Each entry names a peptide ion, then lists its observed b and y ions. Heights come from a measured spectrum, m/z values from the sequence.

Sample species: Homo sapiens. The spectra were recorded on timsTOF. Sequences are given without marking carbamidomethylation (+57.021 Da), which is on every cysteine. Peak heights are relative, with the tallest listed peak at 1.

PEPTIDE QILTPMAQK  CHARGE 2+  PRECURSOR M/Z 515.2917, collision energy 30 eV
346.208|0.18(y3) 355.234|0.37(b3) 574.302|0.98(y5) 675.349|0.47(y6)
788.433|1.00(y7) 901.518|0.46(y8)

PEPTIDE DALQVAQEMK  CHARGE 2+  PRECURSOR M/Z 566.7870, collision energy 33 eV
278.153|0.53(y2) 300.155|0.46(b3) 407.196|1.00(y3) 428.214|0.35(b4)
527.282|0.43(b5) 535.254|0.49(y4) 606.292|0.51(y5) 705.360|0.55(y6)
833.419|0.90(y7) 946.503|0.45(y8)

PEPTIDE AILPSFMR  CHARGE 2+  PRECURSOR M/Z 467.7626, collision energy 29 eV
298.213|0.07(b3) 395.265|0.27(b4) 540.260|0.29(y4) 629.366|0.24(b6)
637.313|1.00(y5) 750.397|0.20(y6) 863.481|0.37(y7)

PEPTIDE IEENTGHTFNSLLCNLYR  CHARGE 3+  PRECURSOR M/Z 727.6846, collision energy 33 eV
243.134|0.98(b2) 338.182|0.49(y2) 372.177|0.53(b3) 419.716|0.90(y6++)
441.701|0.65(b8++) 451.266|1.00(y3) 519.774|0.84(y8++) 565.309|0.51(y4)
615.773|0.55(b11++) 644.289|0.68(b6) 672.315|0.63(b12++) 725.340|0.60(y5)
769.383|0.69(y12++) 781.348|0.67(b7) 797.893|0.55(y13++) 838.424|0.97(y6)
848.417|0.68(y14++) 882.395|0.78(b8) 905.439|0.42(y15++) 951.508|0.40(y7)
969.960|0.96(y16++) 1029.464|0.59(b9) 1034.481|0.59(y17++) 1230.539|0.50(b11)

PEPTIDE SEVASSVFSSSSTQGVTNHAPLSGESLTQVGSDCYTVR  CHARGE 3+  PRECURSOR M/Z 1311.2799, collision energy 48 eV
474.219|0.57(b5) 561.251|0.72(b6) 982.453|0.29(b20++) 1056.478|0.08(y9)
1087.522|0.60(b22++) 1196.563|0.32(y22++) 1267.586|1.00(b26++) 1274.609|0.71(y24++)
1384.623|0.30(b14)

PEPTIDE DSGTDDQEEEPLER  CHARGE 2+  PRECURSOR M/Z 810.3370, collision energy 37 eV
260.088|0.73(b3) 304.162|0.49(y2) 361.135|0.36(b4) 417.246|0.15(y3)
476.162|1.00(b5) 514.298|0.90(y4) 591.189|0.25(b6) 643.341|0.53(y5)
719.248|0.61(b7) 772.384|0.49(y6) 848.290|0.26(b8) 901.426|0.34(y7)
977.333|0.36(b9) 1029.485|0.44(y8) 1106.376|0.27(b10) 1144.512|0.42(y9)
1259.539|0.36(y10)

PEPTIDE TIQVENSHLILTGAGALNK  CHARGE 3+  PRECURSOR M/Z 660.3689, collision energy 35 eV
261.156|0.42(y2) 343.198|0.52(b3) 374.240|0.37(y3) 455.225|0.74(b8++)
502.298|0.54(y5) 573.336|0.52(y6) 604.362|0.58(y12++) 630.357|1.00(y7)
647.878|0.62(y13++) 685.352|0.33(b6) 704.899|0.66(y14++) 731.405|0.90(y8)
769.420|0.53(y15++) 818.954|0.43(y16++) 844.489|0.57(y9) 882.984|0.47(y17++)
909.442|0.47(b8) 957.573|0.54(y10) 1022.527|0.35(b9) 1070.657|0.10(y11)
1135.611|0.55(b10) 1207.716|0.07(y12)

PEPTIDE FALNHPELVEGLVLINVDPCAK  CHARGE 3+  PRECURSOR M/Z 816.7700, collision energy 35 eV
378.181|0.34(y3) 458.731|0.32(y8++) 475.233|0.56(y4) 564.808|0.32(y10++)
583.299|0.26(b5) 590.260|0.41(y5) 604.309|0.50(b11++) 660.851|0.47(b12++)
689.329|0.08(y6) 710.385|0.37(b13++) 766.927|0.58(b14++) 803.372|1.00(y7)
823.469|0.21(b15++) 916.456|0.43(y8) 922.478|0.24(b8) 933.506|0.41(y17++)
1021.547|0.38(b9) 1029.540|0.06(y9) 1128.608|0.36(y10) 1151.599|0.29(b21++)
1207.611|0.40(b11) 1320.695|0.22(b12) 1419.763|0.11(b13)

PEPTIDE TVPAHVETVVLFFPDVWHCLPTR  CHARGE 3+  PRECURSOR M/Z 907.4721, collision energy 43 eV
201.123|0.70(b2) 298.176|0.65(b3) 373.219|0.40(y3) 392.200|0.91(y6++)
486.303|0.79(y4) 506.272|0.45(b5) 573.830|0.83(b11++) 592.287|0.92(y9++)
605.341|0.68(b6) 640.814|0.62(y10++) 646.334|0.73(y5) 647.364|0.65(b12++)
714.348|1.00(y11++) 734.383|0.52(b7) 783.393|0.45(y6) 835.431|0.37(b8)
844.424|0.51(y13++) 893.958|0.69(y14++) 934.499|0.48(b9) 943.493|0.72(y15++)
969.472|0.46(y7) 969.512|0.81(b17++) 1033.568|0.80(b10) 1068.541|0.67(y8)
1118.056|0.31(b19++) 1146.652|0.42(b11) 1260.646|0.73(y21++) 1280.620|0.29(y10)
1427.689|0.44(y11) 1440.789|0.72(b13)

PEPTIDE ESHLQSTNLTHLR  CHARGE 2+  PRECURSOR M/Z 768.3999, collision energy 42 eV
354.141|1.00(b3) 425.262|0.31(y3) 467.225|0.60(b4) 526.310|0.25(y4)
595.283|0.49(b5) 682.315|0.39(b6) 753.437|0.59(y6) 783.363|0.73(b7)
854.484|0.28(y7) 941.516|0.50(y8) 1069.575|0.81(y9) 1182.659|0.60(y10)